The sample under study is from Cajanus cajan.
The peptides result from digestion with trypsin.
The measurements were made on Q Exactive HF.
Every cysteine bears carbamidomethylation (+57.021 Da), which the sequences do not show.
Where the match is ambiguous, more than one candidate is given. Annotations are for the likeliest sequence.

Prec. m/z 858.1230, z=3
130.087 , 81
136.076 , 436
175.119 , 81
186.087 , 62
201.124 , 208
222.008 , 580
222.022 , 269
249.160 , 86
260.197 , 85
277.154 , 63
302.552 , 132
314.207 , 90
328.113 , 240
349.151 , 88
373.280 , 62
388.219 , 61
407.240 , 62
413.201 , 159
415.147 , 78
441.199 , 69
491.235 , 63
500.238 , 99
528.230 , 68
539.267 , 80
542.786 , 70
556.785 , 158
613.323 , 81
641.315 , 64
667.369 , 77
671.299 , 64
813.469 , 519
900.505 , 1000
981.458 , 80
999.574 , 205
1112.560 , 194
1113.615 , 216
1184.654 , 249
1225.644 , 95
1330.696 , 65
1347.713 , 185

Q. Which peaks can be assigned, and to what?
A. 130.087 is y1-NH3 | 136.076 is immonium Y | 186.087 is int(AN) | 201.124 is int(IS) | 249.160 is int(LY-CO) | 260.197 is y2 | 277.154 is int(LY) | 314.207 is int(ISL) | 328.113 is int(PDD) | 349.151 is int(YAN) | 373.280 is y3 | 407.240 is y7^2 | 415.147 is int(SPDD) | 441.199 is int(PDDI) | 491.235 is b9-H2O^2 | 500.238 is b9^2 | 556.785 is b10^2 | 613.323 is b11^2 | 667.369 is int(PDDILL) | 671.299 is b6 | 813.469 is y7 | 900.505 is y8 | 981.458 is b9-H2O | 999.574 is y9 | 1112.560 is b10 | 1113.615 is y10 | 1184.654 is y11 | 1225.644 is b11 | 1330.696 is y12-NH3 | 1347.713 is y12

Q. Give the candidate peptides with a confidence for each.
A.
#1 NPDDKTQISLLYANVSPDDILLK, 99%

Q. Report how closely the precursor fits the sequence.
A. The deviation from the calculated m/z of 858.1217 is +1.5 ppm.

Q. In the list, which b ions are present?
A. b6, b9, b10 and b11.

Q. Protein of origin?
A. NADH-cytochrome b5 reductase (KK1_027039, A0A151S8K6), residues 205 to 227.

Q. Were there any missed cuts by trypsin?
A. Missed cleavage count: 1; located after K5.